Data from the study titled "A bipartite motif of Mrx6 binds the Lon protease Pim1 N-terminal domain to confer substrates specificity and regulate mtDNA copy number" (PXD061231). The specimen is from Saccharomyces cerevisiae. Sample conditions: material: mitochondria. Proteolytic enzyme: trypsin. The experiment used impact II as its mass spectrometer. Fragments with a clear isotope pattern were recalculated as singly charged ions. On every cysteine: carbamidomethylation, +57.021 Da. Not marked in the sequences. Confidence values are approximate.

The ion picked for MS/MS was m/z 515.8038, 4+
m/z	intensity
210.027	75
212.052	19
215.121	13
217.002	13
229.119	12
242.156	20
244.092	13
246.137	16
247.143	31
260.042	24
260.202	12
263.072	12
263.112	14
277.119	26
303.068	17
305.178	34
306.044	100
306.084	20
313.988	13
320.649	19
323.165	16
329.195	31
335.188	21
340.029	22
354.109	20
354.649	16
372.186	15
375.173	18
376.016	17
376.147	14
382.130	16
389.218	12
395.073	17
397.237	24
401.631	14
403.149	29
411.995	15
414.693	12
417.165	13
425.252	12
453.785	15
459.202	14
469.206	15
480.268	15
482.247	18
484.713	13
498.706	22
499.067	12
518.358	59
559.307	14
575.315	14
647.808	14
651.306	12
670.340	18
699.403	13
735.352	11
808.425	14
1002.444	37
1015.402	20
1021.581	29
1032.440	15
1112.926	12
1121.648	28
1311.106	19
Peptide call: RTLTHALIDQIVNDPILK (0.90)
Precursor mass error: +3.5 ppm | Matched intensity: 10% | Backbone bonds with an ion: 6 of 17 | Protein match: Acyl-coenzyme A oxidase (POX1, P13711) | Location: 45-62 | Species: Saccharomyces cerevisiae | Measured neutral mass: 2059.186 Da
Matched peaks:
* 305.178 = b5²⁺
* 1021.581 = b9
* 397.237 = b7²⁺
* 453.785 = b8²⁺
* 575.315 = b10²⁺
* 699.403 = y6